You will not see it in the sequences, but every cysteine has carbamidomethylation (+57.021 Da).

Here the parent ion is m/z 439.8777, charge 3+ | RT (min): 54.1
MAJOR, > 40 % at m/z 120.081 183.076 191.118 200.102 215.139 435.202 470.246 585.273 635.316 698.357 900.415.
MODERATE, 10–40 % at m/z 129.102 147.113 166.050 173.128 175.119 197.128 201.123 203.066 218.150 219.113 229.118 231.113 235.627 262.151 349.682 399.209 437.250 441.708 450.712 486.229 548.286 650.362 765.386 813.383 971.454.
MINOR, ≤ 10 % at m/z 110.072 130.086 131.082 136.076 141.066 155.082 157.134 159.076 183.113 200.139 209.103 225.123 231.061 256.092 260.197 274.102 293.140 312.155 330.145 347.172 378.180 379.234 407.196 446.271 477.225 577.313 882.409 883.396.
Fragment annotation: 175.12 [y1 +R], 262.15 [y2 +S], 399.21 [y3 +H], 470.25 [y4 +A], 235.63 [y4²⁺], 585.27 [y5 +D], 293.14 [y5²⁺], 698.36 [y6 +L], 349.68 [y6²⁺], 813.38 [y7 +D], 407.20 [y7²⁺], 900.42 [y8 +S], 450.71 [y8²⁺], 971.45 [y9 +A], 486.23 [y9²⁺], 200.10 [b2 +AQ], 347.17 [b3 +F], 882.41 [y8-H2O], 883.40 [y8-NH3], 441.71 [y8-H2O²⁺], 477.23 [y9-H2O²⁺], 183.08 [b2-NH3], 330.15 [b3-NH3], 131.08 [int AS-CO], 141.07 [int AS-H2O], 159.08 [int AS], 191.12 [int FA-CO], 201.12 [int DL-CO], 203.07 [int SD], 209.10 [int AH], 219.11 [int FA], 229.12 [int DL], 256.09 [int ASD-H2O], 274.10 [int ASD], 110.07 [imm H], 120.08 [imm F]
Candidates, best first: {"AQFASDLDAHSR": "99%"}
Modified residues: none | Chemical formula: C55H84N18O20 | Error: +0.3 ppm | Explained intensity: 66% | Bonds covered: 10 of 11 | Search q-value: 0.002 | Peptide ends: one end was not made by the enzyme | Order not shown by the fragments: A1-Q2

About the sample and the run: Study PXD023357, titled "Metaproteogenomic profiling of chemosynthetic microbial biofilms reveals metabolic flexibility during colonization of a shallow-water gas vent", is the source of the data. Digestion protease: trypsin.